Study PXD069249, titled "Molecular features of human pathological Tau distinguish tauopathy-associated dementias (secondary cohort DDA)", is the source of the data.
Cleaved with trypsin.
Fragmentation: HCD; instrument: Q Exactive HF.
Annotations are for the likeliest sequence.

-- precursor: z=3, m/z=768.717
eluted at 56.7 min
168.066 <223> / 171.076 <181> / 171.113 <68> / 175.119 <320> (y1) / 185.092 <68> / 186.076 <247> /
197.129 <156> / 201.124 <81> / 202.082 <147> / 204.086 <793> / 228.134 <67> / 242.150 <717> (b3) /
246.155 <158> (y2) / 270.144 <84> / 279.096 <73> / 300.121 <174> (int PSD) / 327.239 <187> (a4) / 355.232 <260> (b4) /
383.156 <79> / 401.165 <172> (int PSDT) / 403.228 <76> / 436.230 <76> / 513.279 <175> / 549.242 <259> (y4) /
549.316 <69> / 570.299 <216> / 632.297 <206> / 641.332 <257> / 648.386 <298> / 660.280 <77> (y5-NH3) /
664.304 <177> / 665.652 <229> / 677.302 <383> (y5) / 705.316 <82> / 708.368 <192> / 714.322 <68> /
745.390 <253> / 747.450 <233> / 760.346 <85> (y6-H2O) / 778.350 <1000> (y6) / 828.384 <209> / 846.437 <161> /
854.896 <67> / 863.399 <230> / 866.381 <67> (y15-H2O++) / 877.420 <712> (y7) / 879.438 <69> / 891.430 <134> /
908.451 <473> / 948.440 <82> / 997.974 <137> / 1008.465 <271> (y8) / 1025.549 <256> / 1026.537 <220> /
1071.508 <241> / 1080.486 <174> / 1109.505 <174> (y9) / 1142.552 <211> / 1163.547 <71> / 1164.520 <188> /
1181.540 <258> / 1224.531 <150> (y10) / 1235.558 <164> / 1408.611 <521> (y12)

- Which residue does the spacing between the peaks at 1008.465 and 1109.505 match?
  The gap amounts to 101.040; the matching residue is threonine (T) at residue mass 101.048.

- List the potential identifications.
  GALILSNVQPSDTMVTQC[+71.0371]EAR (prob. 99%)

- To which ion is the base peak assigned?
  For m/z 778.350, the assignment is y6: the last 6 residues (TQCEAR), charge 1+.

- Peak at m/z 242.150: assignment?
  The peak at m/z 242.150 is the ion b3, which here means the first 3 residues (GAL), charge 1+.

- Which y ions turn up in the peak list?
  y1, y2, y4, y5, y6, y7, y8, y9, y10 and y12.